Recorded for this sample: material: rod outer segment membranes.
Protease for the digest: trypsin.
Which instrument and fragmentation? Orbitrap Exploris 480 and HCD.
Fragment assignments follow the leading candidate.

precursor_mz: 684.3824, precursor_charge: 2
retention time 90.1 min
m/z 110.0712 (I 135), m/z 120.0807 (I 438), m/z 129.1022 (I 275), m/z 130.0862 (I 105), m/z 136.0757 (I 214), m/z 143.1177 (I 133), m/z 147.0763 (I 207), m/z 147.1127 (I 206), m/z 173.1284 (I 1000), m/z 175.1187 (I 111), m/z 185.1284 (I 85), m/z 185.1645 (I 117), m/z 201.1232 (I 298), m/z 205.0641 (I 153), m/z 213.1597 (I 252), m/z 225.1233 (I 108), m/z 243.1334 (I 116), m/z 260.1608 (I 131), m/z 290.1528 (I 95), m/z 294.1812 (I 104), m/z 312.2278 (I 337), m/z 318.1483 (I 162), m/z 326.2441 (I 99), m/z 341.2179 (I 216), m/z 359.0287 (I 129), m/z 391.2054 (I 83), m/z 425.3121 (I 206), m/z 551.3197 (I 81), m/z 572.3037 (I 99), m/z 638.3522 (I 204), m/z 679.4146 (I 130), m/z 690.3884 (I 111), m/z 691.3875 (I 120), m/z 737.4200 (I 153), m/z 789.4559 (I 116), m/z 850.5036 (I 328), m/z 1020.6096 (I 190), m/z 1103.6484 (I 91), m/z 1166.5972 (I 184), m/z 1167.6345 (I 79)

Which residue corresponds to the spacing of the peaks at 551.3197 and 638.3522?
With a residue mass of 87.0320, serine (S) matches the gap of 87.0325.

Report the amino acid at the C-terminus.
Lysine, written K.

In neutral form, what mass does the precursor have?
1366.750 Da, which is the difference m/z − 1.00728 multiplied by 2.

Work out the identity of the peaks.
y1-H2O 129.1022, y1-NH3 130.0862, immonium Y 136.0757, y1 147.1127, a2 173.1284, b2 201.1232, internal-M[+15.9949]GI 318.1483, internal-ILV 326.2441, y4 551.3197, y5 638.3522, y6 737.4200, y7 850.5036, y9 1020.6096, y10-CH4SO 1103.6484, y10 1167.6345

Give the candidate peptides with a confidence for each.
TVM[+15.9949]GILVSYQIK
Assignment confidence: 0.99
Other candidates: -

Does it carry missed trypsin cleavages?
Zero missed sites.